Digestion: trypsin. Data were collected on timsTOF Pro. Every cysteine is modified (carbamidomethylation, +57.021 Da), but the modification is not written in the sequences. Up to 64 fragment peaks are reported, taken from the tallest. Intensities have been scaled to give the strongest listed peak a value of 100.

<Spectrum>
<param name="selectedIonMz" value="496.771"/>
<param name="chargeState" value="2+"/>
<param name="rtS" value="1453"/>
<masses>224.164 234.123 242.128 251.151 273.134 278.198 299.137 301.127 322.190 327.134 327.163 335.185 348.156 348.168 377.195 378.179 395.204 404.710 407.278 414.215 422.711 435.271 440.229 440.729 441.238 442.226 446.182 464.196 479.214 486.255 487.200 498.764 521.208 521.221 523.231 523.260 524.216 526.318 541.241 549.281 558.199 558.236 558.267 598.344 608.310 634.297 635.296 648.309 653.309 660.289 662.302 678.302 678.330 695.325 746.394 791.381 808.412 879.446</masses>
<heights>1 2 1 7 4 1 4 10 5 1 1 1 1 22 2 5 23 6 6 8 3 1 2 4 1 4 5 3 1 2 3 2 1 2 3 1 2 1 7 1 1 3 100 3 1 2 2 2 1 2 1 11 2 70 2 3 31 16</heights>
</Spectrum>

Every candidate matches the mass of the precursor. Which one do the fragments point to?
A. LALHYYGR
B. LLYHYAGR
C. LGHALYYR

Answer: A
Number of matched b and y ions: 10 for A, 2 for B and 2 for C.

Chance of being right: 0.99
Annotated peaks: 395.204: y3 +YGR; 558.267: y4 +Y; 695.325: y5 +H; 348.168: y5++; 808.412: y6 +L; 404.710: y6++; 879.446: y7 +A; 440.229: y7++; 435.271: b4; 598.344: b5 +Y; 377.195: y3-H2O; 378.179: y3-NH3; 541.241: y4-NH3; 678.302: y5-NH3; 791.381: y6-NH3; 407.278: a4; 251.151: int LH; 299.137: int YY-CO; 322.190: int ALH; 327.134: int YY; 414.215: int LHY; 464.196: int HYY